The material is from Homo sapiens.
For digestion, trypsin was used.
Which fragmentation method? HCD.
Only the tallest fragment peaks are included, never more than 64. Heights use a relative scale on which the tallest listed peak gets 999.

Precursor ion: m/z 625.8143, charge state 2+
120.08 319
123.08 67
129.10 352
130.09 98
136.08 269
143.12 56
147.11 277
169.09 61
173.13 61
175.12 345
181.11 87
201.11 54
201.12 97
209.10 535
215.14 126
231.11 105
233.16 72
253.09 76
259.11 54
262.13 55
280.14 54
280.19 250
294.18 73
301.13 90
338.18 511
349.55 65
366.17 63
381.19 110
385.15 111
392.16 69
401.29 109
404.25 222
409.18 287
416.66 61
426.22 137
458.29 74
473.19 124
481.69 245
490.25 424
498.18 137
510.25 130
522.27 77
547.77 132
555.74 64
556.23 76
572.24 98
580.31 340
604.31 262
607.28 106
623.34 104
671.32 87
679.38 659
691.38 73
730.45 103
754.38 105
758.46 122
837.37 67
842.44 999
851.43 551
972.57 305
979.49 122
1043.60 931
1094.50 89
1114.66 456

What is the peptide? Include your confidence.
[Carbamyl]-IDHYVLEYR
ID confidence: very strong

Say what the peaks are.
y1+: 175.12
y2+: 338.18
y4+: 580.31
y5+: 679.38
y6+: 842.44
y7+: 979.49
y7++: 490.25
y8++: 547.77
b3+: 409.18
b4+: 572.24
b5+: 671.32
a1+: 129.10
a3+: 381.19
imm(Y): 136.08

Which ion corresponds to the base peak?
That peak, m/z 842.44, is y6+: the last 6 residues (YVLEYR), charge 1+.

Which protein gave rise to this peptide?
Fibronectin type III and SPRY domain-containing protein 1 (FSD1, Q9BTV5), residues 195 to 203.

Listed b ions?
b3, b4 and b5.